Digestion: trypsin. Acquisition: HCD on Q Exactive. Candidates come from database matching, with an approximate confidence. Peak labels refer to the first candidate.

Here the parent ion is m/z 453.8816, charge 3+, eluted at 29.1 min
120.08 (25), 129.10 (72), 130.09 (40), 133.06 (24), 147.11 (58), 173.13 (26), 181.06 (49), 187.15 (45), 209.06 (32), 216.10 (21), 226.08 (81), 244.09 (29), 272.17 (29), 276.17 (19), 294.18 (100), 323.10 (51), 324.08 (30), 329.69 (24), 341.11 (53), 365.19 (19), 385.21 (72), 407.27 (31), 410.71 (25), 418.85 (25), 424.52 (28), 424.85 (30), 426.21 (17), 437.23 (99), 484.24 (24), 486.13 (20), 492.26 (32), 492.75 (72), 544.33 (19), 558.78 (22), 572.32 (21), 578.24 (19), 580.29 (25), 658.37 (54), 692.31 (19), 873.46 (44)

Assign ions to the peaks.
| m/z | ion |
|---|---|
| 147.11 | y1 +K |
| 294.18 | y2 +F |
| 407.27 | y3 +I |
| 544.33 | y4 +H |
| 658.37 | y5 +N |
| 329.69 | y5^2 |
| 873.46 | y7 +SQ |
| 437.23 | y7^2 |
| 558.78 | y9^2 +DQ |
| 244.09 | b2 +EN |
| 129.10 | y1-H2O |
| 130.09 | y1-NH3 |
| 276.17 | y2-H2O |
| 385.21 | y6-NH3^2 |
| 492.26 | y8-H2O^2 |
| 492.75 | y8-NH3^2 |
| 226.08 | b2-H2O |
| 341.11 | b3-H2O |
| 216.10 | a2 |
| 365.19 | int(NHI) |
| 120.08 | F immonium |

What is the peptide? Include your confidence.
ENDQSQNHIFK (high, 99%)

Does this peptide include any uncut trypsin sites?
Zero.

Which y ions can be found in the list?
y1, y2, y3, y4, y5, y7 and y9.

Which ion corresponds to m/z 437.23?
m/z 437.23 is labelled y7^2, which refers to the last 7 residues (SQNHIFK), charge 2+.